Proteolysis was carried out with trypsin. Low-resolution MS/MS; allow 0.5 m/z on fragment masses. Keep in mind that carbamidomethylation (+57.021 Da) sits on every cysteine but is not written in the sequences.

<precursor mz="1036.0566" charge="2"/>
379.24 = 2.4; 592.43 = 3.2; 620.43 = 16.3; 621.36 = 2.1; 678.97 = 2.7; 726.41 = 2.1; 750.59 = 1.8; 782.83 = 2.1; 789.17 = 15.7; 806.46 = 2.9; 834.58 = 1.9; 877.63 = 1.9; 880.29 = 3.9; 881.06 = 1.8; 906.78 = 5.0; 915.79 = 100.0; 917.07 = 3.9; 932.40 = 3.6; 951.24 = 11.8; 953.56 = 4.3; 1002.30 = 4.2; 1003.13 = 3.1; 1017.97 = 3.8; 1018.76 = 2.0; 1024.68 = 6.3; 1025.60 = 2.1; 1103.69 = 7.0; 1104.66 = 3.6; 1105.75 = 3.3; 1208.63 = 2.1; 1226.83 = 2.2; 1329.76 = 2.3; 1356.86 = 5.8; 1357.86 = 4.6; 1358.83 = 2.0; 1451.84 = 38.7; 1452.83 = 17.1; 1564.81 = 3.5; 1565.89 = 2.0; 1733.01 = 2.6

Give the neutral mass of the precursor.
2070.099 Da [(m/z − 1.00728) × 2].

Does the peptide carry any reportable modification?
No, there is none to report.

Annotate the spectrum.
953.56 -> y9; 1024.68 -> y10; 1226.83 -> y12; 1451.84 -> y14; 726.41 -> y14^2+; 1564.81 -> y15; 1733.01 -> y17; 915.79 -> y18^2+; 951.24 -> y19^2+; 620.43 -> b7; 1329.76 -> b14; 1208.63 -> y12-H2O; 592.43 -> a7; 621.36 -> b7 M+1; 1025.60 -> y10 M+1; 1452.83 -> y14 M+1; 1565.89 -> y15 M+1

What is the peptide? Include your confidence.
GLAPPALPQSDAPNVAAEKPK
ID confidence: high

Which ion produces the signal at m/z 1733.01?
The ion at m/z 1733.01 is y17, corresponding to the last 17 residues (PALPQSDAPNVAAEKPK), charge 1+.

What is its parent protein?
Cytochrome b6-f complex subunit petO, chloroplastic (PETO, Q9LLC6), residues 80 to 100.

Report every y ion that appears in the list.
y9, y10, y12, y14, y15, y17, y18 and y19.

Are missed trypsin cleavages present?
The peptide contains none.